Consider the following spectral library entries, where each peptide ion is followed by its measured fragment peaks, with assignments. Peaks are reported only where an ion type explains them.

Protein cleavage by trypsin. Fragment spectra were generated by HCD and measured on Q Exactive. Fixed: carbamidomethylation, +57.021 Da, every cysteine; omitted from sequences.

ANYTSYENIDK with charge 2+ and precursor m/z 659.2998
102.055 | 3 "imm E"
129.102 | 12 "y_1-H2O"
130.086 | 8 "y_1-NH3"
136.075 | 93 "imm Y"
147.112 | 14 "y_1"
158.092 | 13 "a_2"
169.060 | 41 "b_2-NH3"
186.087 | 100 "b_2"
200.139 | 4 "int(NI-CO)"
201.123 | 13 "int(ID-CO)"
223.107 | 9 "int(SY-CO)"
228.134 | 7 "int(NI)"
229.118 | 7 "int(ID)"
233.091 | 4 "int(SY-H2O)"
237.123 | 13 "int(YT-CO)"
244.092 | 7 "int(EN)"
244.129 | 3 "y_2-H2O"
247.107 | 5 "int(YT-H2O)"
250.118 | 11 "int(NY-CO)"
251.102 | 8 "int(SY)"
262.139 | 24 "y_2"
265.118 | 10 "int(YT)"
278.113 | 4 "int(NY)"
293.112 | 6 "int(YE)"
332.123 | 7 "b_3-NH3"
349.150 | 13 "b_3"
362.134 | 3 "int(SYE-H2O)"
375.223 | 10 "y_3"
380.144 | 5 "int(SYE)"
407.155 | 7 "int(YEN)"
433.171 | 6 "b_4-NH3"
472.239 | 4 "y_4-NH3"
481.193 | 3 "int(TSYE)"
489.265 | 18 "y_4"
494.188 | 7 "int(SYEN)"
600.298 | 4 "y_5-H2O"
618.308 | 13 "y_5"
781.371 | 17 "y_6"
868.403 | 45 "y_7"
969.450 | 34 "y_8"
1132.514 | 15 "y_9"
ID confidence: 99%

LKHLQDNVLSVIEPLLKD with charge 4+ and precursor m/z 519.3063
159.113 | 7 "int(SV-CO)"
173.129 | 5 "int(LS-CO)"
183.149 | 40 "int(PL-CO)"
185.165 | 9 "int(VL-CO)"
187.108 | 10 "int(SV)"
199.180 | 37 "int(LL-CO)"
201.123 | 11 "int(LS)"
211.144 | 65 "int(PL)"
213.160 | 7 "int(VL)"
215.139 | 16 "int(IE-CO)"
227.175 | 9 "int(LL)"
230.077 | 11 "int(DN)"
242.186 | 45 "b_2"
243.134 | 17 "int(IE)"
245.113 | 9 "y_2-NH3"
262.140 | 73 "y_2"
293.184 | 55 "y_5++"
324.228 | 32 "int(PLL)"
329.146 | 7 "int(DNV)"
340.187 | 8 "int(IEP)"
375.224 | 41 "y_3"
425.233 | 14 "b_7++"
452.324 | 13 "int(PLLK)"
466.255 | 6 "b_8-NH3++"
474.767 | 34 "b_8++"
488.309 | 15 "y_4"
531.309 | 16 "b_9++"
565.820 | 37 "b_10-H2O++"
574.825 | 29 "b_10++"
585.361 | 100 "y_5"
615.354 | 16 "b_11-H2O++"
624.359 | 12 "b_11++"
696.392 | 18 "y_6-H2O"
714.403 | 12 "y_6"
827.489 | 8 "y_7"
849.456 | 9 "b_7"
948.527 | 20 "b_8"
1061.610 | 6 "b_9"
1130.632 | 23 "b_10-H2O"
1148.643 | 10 "b_10"
1247.712 | 8 "b_11"
ID confidence: 99%